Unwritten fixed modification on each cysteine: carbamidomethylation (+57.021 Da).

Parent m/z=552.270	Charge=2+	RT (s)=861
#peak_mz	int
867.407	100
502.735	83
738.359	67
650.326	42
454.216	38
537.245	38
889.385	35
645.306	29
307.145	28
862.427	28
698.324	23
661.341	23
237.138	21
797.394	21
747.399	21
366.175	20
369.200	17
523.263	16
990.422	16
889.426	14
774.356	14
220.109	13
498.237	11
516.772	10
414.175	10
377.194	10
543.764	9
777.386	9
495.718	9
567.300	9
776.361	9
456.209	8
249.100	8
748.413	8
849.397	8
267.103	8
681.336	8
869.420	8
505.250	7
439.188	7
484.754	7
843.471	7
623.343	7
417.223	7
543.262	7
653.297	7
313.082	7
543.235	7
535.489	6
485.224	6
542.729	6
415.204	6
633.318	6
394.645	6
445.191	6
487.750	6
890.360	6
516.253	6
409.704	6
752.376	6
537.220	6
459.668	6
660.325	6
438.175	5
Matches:
  VHEGNIFCK, secure
Modified residues: only the fixed ones | Calculated monoisotopic mass: 1102.5230 Da | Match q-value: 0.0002 | Order not shown by the fragments: C8-K9
Peak identities: [(237.14, "b2"), (307.15, "y2"), (366.18, "b3"), (438.18, "int(HEGN)"), (454.22, "y3"), (502.74, "y8(2+)"), (537.25, "b5"), (543.26, "prec-18(2+)"), (543.76, "prec-17(2+)"), (567.30, "y4"), (650.33, "b6"), (681.34, "y5"), (738.36, "y6"), (797.39, "b7"), (849.40, "y7-18"), (867.41, "y7")]

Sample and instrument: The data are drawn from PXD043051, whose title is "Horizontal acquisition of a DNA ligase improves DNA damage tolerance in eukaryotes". Biological source: Adineta vaga. Conditions of this sample: material: whole animal soluble protein extract. Protease used: trypsin. Instrument = timsTOF Pro.